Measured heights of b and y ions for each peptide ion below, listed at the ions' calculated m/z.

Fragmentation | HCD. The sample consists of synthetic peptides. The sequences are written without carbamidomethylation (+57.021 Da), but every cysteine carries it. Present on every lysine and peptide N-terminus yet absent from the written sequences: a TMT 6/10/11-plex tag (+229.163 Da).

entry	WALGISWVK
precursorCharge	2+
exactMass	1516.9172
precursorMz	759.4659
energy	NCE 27
# | m/z | rel. int. | Annotation
1 | 376.2757 | 100.00 | y1
2 | 416.2495 | 62.01 | b1
3 | 475.3441 | 68.02 | y2
4 | 487.2866 | 66.02 | b2
5 | 600.3707 | 85.01 | b3
6 | 657.3922 | 37.01 | b4
7 | 661.4235 | 38.99 | y3
8 | 748.4555 | 72.02 | y4
9 | 770.4763 | 56.01 | b5
10 | 857.5082 | 28.00 | b6
11 | 918.5610 | 66.99 | y6
12 | 1031.6451 | 33.01 | y7
13 | 1102.6823 | 47.00 | y8
//

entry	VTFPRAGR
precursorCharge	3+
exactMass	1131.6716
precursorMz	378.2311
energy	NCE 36
# | m/z | rel. int. | Annotation
1 | 175.1190 | 27.00 | y1
2 | 232.1404 | 10.00 | y2
3 | 278.6693 | 16.00 | y5²⁺
4 | 303.1775 | 37.99 | y3
5 | 329.2386 | 58.98 | b1
6 | 352.2036 | 10.00 | y6²⁺
7 | 402.7274 | 27.00 | y7²⁺
8 | 415.7579 | 6.00 | b5²⁺
9 | 430.2863 | 100.00 | b2
10 | 451.2765 | 1.00 | b6²⁺
11 | 459.2786 | 7.00 | y4
12 | 556.3314 | 9.00 | y5
13 | 577.3547 | 22.00 | b3
14 | 703.3998 | 3.00 | y6
15 | 804.4475 | 7.00 | y7
//

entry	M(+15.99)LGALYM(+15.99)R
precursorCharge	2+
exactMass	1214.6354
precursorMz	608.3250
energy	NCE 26
# | m/z | rel. int. | Annotation
1 | 175.1190 | 100.00 | y1
2 | 322.1544 | 7.00 | y2
3 | 377.2056 | 74.02 | b1
4 | 485.2177 | 8.00 | y3
5 | 490.2897 | 29.00 | b2
6 | 547.3112 | 14.00 | b3
7 | 618.3483 | 31.01 | b4
8 | 726.3604 | 48.00 | y6
9 | 731.4323 | 91.02 | b5
10 | 839.4444 | 50.98 | y7
11 | 894.4957 | 68.99 | b6
12 | 1041.5310 | 35.01 | b7
//

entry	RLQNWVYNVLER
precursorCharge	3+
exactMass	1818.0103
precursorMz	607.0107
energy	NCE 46
# | m/z | rel. int. | Annotation
1 | 175.1190 | 100.00 | y1
2 | 193.6393 | 17.00 | b1²⁺
3 | 250.1813 | 2.00 | b2²⁺
4 | 304.1616 | 13.00 | y2
5 | 314.2106 | 10.00 | b3²⁺
6 | 371.2321 | 37.99 | b4²⁺
7 | 386.2713 | 11.00 | b1
8 | 417.2456 | 17.00 | y3
9 | 464.2717 | 49.00 | b5²⁺
10 | 499.3554 | 18.99 | b2
11 | 513.8060 | 37.99 | b6²⁺
12 | 516.3140 | 15.00 | y4
13 | 595.3376 | 21.00 | b7²⁺
14 | 627.4139 | 9.00 | b3
15 | 630.3569 | 27.00 | y5
16 | 652.3591 | 27.00 | b8²⁺
17 | 741.4569 | 36.01 | b4
18 | 793.4203 | 52.98 | y6
19 | 892.4887 | 22.00 | y7
20 | 927.5362 | 13.00 | b5
21 | 1026.6046 | 9.00 | b6
22 | 1078.5680 | 7.00 | y8
23 | 1189.6680 | 4.00 | b7
24 | 1192.6110 | 4.00 | y9
25 | 1303.7108 | 7.00 | b8
26 | 1433.7535 | 1.00 | y11
//

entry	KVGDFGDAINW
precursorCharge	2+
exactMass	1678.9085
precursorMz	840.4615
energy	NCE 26
# | m/z | rel. int. | Annotation
1 | 205.0972 | 3.00 | y1
2 | 319.1401 | 17.00 | y2
3 | 432.2242 | 2.00 | y3
4 | 587.4281 | 4.00 | b1
5 | 589.3345 | 60.01 | b7²⁺
6 | 624.8531 | 49.00 | b8²⁺
7 | 681.3951 | 77.00 | b9²⁺
8 | 686.4965 | 3.00 | b2
9 | 738.4166 | 100.00 | b10²⁺
10 | 822.3781 | 5.00 | y7
11 | 858.5449 | 17.00 | b4
12 | 1005.6133 | 3.00 | b5
13 | 1062.6348 | 2.00 | b6
14 | 1177.6617 | 11.00 | b7
15 | 1248.6989 | 18.01 | b8
16 | 1361.7830 | 30.00 | b9
17 | 1475.8258 | 4.00 | b10
//

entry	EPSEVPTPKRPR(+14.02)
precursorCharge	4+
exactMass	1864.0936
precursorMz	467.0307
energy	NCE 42
# | m/z | rel. int. | Annotation
1 | 189.1346 | 20.00 | y1
2 | 286.1874 | 11.00 | y2
3 | 299.5379 | 5.00 | y5³⁺
4 | 333.2205 | 2.00 | y6³⁺
5 | 359.2128 | 91.99 | b1
6 | 365.5714 | 32.01 | y7³⁺
7 | 398.5942 | 24.00 | y8³⁺
8 | 448.8032 | 25.00 | y5²⁺
9 | 456.2656 | 13.00 | b2
10 | 499.3271 | 10.00 | y6²⁺
11 | 502.9700 | 7.00 | y11³⁺
12 | 543.2976 | 52.00 | b3
13 | 547.8535 | 77.00 | y7²⁺
14 | 597.3876 | 9.00 | y8²⁺
15 | 661.9089 | 4.00 | y9²⁺
16 | 672.3402 | 100.00 | b4
17 | 705.4249 | 9.00 | y10²⁺
18 | 753.9514 | 4.00 | y11²⁺
19 | 771.4086 | 8.00 | b5
//

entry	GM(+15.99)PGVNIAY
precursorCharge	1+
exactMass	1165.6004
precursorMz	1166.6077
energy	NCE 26
# | m/z | rel. int. | Annotation
1 | 287.1917 | 7.00 | b1
2 | 434.2271 | 77.98 | b2
3 | 480.2453 | 1.00 | y4
4 | 531.2798 | 2.00 | b3
5 | 588.3013 | 10.00 | b4
6 | 687.3697 | 58.01 | b5
7 | 733.3879 | 93.99 | y7
8 | 801.4127 | 58.01 | b6
9 | 880.4233 | 6.00 | y8
10 | 914.4967 | 100.00 | b7
11 | 985.5338 | 89.01 | b8
//

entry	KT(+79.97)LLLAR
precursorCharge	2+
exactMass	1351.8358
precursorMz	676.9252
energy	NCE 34
# | m/z | rel. int. | Annotation
1 | 175.1190 | 100.00 | y1
2 | 246.1561 | 23.00 | y2
3 | 359.2401 | 36.01 | y3
4 | 472.3242 | 26.00 | y4
5 | 497.8087 | 5.00 | b4²⁺
6 | 585.4083 | 58.98 | y5
7 | 587.4281 | 31.01 | b1
8 | 994.6102 | 8.00 | b4
9 | 1107.6943 | 7.00 | b5
//

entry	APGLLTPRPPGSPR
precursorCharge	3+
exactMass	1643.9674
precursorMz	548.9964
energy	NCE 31
# | m/z | rel. int. | Annotation
1 | 301.2073 | 50.00 | b1
2 | 518.3292 | 50.00 | b8²⁺
3 | 568.3656 | 50.00 | b4
4 | 610.3307 | 50.00 | y6
5 | 672.8909 | 100.00 | y13²⁺
6 | 681.4497 | 25.00 | b5
7 | 687.4088 | 25.00 | b12²⁺
//

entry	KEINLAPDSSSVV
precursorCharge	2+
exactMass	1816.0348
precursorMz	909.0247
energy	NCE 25
# | m/z | rel. int. | Annotation
1 | 217.1547 | 2.00 | y2
2 | 304.1867 | 2.00 | y3
3 | 564.3631 | 43.99 | b6²⁺
4 | 587.4281 | 2.00 | b1
5 | 612.8895 | 4.00 | b7²⁺
6 | 670.4030 | 54.98 | b8²⁺
7 | 690.3304 | 47.00 | y7
8 | 713.9189 | 14.00 | b9²⁺
9 | 716.4707 | 3.00 | b2
10 | 757.4349 | 28.00 | b10²⁺
11 | 761.3676 | 10.00 | y8
12 | 800.9510 | 75.00 | b11²⁺
13 | 829.5547 | 6.00 | b3
14 | 850.4852 | 100.00 | b12²⁺
15 | 943.5977 | 3.00 | b4
16 | 988.4946 | 1.00 | y10
17 | 1056.6818 | 12.00 | b5
18 | 1127.7189 | 49.00 | b6
19 | 1339.7986 | 2.00 | b8
20 | 1426.8306 | 1.00 | b9
//

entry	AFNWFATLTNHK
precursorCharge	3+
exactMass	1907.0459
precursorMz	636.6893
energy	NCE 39
# | m/z | rel. int. | Annotation
1 | 257.1710 | 40.99 | y2²⁺
2 | 301.2073 | 13.00 | b1
3 | 314.1924 | 18.01 | y3²⁺
4 | 364.7163 | 20.00 | y4²⁺
5 | 376.2757 | 87.01 | y1
6 | 421.2583 | 8.00 | y5²⁺
7 | 448.2757 | 7.00 | b2
8 | 471.7821 | 7.00 | y6²⁺
9 | 507.3007 | 4.00 | y7²⁺
10 | 513.3347 | 58.98 | y2
11 | 562.3187 | 83.01 | b3
12 | 580.8349 | 2.00 | y8²⁺
13 | 627.3776 | 37.01 | y3
14 | 728.4252 | 45.00 | y4
15 | 748.3979 | 100.00 | b4
16 | 841.5093 | 12.00 | y5
17 | 895.4664 | 25.00 | b5
18 | 942.5570 | 10.00 | y6
19 | 966.5035 | 20.00 | b6
20 | 1013.5941 | 8.00 | y7
21 | 1067.5511 | 12.00 | b7
22 | 1160.6625 | 1.00 | y8
23 | 1180.6353 | 2.00 | b8
//

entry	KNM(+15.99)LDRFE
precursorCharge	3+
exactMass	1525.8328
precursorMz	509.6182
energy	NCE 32
# | m/z | rel. int. | Annotation
1 | 148.0604 | 41.02 | y1
2 | 294.2177 | 53.86 | b1²⁺
3 | 295.1288 | 35.89 | y2
4 | 351.2392 | 30.76 | b2²⁺
5 | 424.7569 | 25.63 | b3²⁺
6 | 451.2299 | 100.00 | y3
7 | 481.2989 | 20.51 | b4²⁺
8 | 538.8124 | 76.90 | b5²⁺
9 | 566.2569 | 17.94 | y4
10 | 679.3409 | 25.63 | y5
11 | 940.4193 | 5.13 | y7
//